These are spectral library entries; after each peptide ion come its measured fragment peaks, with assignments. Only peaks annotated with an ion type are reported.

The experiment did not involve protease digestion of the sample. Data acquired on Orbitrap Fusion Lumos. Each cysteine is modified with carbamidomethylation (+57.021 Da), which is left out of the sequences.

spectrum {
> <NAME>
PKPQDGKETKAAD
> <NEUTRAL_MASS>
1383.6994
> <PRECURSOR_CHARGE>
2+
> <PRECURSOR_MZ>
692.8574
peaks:
(226.154;109) [b2]
(341.144;14) [int(PQD)]
(469.235;16) [int(KPQD)]
(566.289;20) [b5]
(819.416;19) [y8]
(934.443;24) [y9]
(981.503;19) [b9]
(1109.596;47) [b10]
(1159.555;972) [y11]
(1180.630;57) [b11]
(1251.659;124) [b12]
(1287.646;85) [y12]
(1384.703;999) [parent]
}
Probability: 0.99